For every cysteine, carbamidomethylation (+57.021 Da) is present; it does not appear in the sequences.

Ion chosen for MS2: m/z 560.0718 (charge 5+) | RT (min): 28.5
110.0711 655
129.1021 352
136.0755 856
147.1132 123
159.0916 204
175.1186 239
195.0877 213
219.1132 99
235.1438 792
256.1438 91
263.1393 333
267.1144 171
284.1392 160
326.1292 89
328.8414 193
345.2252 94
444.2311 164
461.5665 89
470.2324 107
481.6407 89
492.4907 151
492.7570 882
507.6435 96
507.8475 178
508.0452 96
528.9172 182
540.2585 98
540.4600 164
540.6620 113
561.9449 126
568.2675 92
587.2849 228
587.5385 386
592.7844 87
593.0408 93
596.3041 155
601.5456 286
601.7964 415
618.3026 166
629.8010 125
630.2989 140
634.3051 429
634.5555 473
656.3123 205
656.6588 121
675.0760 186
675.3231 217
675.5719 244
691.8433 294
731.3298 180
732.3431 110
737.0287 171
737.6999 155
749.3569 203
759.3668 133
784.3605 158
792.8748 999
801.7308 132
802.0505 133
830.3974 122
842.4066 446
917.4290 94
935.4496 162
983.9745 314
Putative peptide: VYMGHGGKPWVSDFNHPHYQAGRR - 99%
Mods: none
Monoisotopic mass: 2795.3252 Da
Mass error: -0.9 ppm
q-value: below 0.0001
Protein's organism: Mus musculus
Observed mass: 2795.323 Da
Order not fixed by the main ion series: G4-H5, G6-K8, N15-H16, H18-R23
Fragment assignments: 175.1186 = y1+ | 444.2311 = y7++ | 492.7570 = y8++ | 328.8414 = y8+++ | 618.3026 = y10++ | 691.8433 = y11++ | 461.5665 = y11+++ | 749.3569 = y12++ | 792.8748 = y13++ | 528.9172 = y13+++ | 842.4066 = y14++ | 561.9449 = y14+++ | 935.4496 = y15++ | 983.9745 = y16++ | 656.3123 = y16+++ | 737.0287 = y19+++ | 801.7308 = y21+++ | 507.6435 = y22^5 | 540.2585 = y23^5 | 263.1393 = b2+ | 830.3974 = b8+ | 784.3605 = y13-NH3++ | 235.1438 = a2+ | 195.0877 = internal GH | 256.1438 = internal PW-CO | 284.1392 = internal PW | 326.1292 = internal MGH | 110.0711 = Imm-H | 136.0755 = Imm-Y | 159.0916 = Imm-W | 507.8475 = y22^5 M+1 | 508.0452 = y22^5 M+2 | 540.4600 = y23^5 M+1 | 540.6620 = y23^5 M+2

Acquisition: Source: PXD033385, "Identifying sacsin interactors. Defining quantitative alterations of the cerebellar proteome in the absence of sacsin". Species in the dataset: Homo sapiens and Mus musculus. Conditions of this sample: strain: C57BL/6; material: cerebellum; genotype: wild type; extract: whole tissue lysate (8 M urea); method: Orbitrap Exploris 480. Protease used: trypsin. The peptide ions were fragmented by HCD.